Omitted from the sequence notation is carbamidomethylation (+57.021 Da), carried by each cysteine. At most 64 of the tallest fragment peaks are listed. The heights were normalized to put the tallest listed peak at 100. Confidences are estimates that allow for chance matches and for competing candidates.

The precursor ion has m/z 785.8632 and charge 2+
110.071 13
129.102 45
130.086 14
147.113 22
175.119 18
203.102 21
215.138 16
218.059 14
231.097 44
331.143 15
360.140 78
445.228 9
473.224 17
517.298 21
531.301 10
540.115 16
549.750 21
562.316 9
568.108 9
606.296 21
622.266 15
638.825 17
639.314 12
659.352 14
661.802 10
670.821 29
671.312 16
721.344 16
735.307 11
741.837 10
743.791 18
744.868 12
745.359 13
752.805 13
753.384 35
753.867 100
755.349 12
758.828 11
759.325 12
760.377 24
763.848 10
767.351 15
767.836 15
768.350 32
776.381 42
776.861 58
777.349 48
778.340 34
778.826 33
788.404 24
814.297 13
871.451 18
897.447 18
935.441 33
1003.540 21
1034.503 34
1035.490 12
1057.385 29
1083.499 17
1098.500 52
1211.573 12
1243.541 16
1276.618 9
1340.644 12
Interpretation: TEEIYM[Oxidation]EQNNKR
Match probability: 99%
Competing matches: nothing close
Modified residues: oxidation on M6; Monoisotopic mass: 1569.7093 Da; Precursor error: +1.6 ppm; Bonds covered: 8 of 11; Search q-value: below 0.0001; Neutral mass: 1569.712 Da
Marked peaks: 175.119 -> y1 | 531.301 -> y4 | 659.352 -> y5 | 788.404 -> y6 | 935.441 -> y7 | 1098.500 -> y8 | 549.750 -> y8^2+ | 1211.573 -> y9 | 606.296 -> y9^2+ | 1340.644 -> y10 | 670.821 -> y10^2+ | 231.097 -> b2 | 360.140 -> b3 | 473.224 -> b4 | 1034.503 -> y8-64 | 661.802 -> y10-18^2+ | 203.102 -> a2 | 445.228 -> a4 | 753.867 -> p-64^2+ | 776.861 -> p-18^2+ | 777.349 -> p-17^2+

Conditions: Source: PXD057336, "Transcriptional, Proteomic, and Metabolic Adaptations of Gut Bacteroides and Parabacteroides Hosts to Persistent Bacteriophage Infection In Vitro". The digestion used trypsin. MS2 spectra: HCD, acquired on Orbitrap Exploris 480.